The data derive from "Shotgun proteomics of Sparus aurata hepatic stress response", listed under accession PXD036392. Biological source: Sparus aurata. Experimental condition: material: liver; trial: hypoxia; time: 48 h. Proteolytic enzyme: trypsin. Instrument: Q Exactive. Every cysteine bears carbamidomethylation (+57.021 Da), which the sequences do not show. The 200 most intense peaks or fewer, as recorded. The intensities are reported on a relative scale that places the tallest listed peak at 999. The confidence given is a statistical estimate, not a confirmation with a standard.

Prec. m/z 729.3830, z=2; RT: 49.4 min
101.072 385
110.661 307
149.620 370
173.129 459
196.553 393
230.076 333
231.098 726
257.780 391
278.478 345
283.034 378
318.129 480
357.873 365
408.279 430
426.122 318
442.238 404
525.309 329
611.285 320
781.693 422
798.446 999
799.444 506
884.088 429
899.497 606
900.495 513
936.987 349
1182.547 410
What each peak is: 798.446 y7 | 899.497 y8 +T | 231.098 b2 +TE | 318.129 b3 +S | 101.072 imm(Q) | 799.444 y7 isotope | 900.495 y8 isotope
Putative peptide: TESIQTPAVQEVR
Confidence: very likely, 90%
Other candidates: none
Chemical formula: C61H104N18O23
Calculated monoisotopic mass: 1456.7522 Da
Precursor mass error: -0.5 ppm
Backbone bonds with an ion: 4 of 12
Protein: Alpha-mannosidase (MAN2B1, A0A671TUR6)
Protein positions: 662-674
Taxon: Sparus aurata
Neutral mass: 1456.751 Da